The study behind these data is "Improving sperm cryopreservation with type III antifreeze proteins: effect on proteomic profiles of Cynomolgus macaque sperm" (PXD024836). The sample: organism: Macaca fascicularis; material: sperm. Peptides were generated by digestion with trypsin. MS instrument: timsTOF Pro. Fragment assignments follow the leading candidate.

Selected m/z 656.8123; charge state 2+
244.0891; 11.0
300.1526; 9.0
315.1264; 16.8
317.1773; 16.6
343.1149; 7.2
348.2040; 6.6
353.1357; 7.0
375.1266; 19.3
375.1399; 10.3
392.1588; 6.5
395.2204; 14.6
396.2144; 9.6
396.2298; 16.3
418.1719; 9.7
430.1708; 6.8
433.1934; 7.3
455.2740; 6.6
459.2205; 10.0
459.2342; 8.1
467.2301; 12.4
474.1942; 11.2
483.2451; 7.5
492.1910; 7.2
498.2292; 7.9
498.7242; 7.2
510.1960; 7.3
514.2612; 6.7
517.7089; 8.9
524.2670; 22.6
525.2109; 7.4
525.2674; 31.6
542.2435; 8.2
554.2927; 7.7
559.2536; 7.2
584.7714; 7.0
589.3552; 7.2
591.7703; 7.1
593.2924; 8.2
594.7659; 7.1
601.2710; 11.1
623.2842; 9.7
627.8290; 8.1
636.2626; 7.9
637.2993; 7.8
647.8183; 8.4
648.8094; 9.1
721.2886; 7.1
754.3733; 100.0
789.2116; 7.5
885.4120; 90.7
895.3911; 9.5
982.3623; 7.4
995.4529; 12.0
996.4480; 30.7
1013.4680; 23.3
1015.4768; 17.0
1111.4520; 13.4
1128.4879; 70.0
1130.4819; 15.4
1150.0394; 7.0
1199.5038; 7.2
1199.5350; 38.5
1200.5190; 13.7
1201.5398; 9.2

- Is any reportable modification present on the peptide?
  None to report.

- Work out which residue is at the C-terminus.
  It is lysine (K).

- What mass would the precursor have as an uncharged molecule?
  Using (m/z − 1.00728) × 2, the mass is 1311.610 Da.

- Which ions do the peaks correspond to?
  y3 +FTK (395.2204), y4 +E (524.2670), y6 +VM (754.3733), y7 +M (885.4120), y8 +Q (1013.4680), y9 +D (1128.4879), y10 +A (1199.5350), b3 +LAD (300.1526), b5 +QM (559.2536), y5-H2O (637.2993), y8-H2O (995.4529), y8-NH3 (996.4480), y8-H2O^2 (498.2292), y8-NH3^2 (498.7242), internal DQ (244.0891), internal ADQ (315.1264), internal DQM (375.1266), internal DQMV (474.1942)

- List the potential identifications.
  LADQMVMEFTK
P(correct): 99%

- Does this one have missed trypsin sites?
  The peptide contains none.

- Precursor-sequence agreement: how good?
  Error -7.8 ppm vs. calculated m/z 656.8174.

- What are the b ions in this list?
  b3 and b5.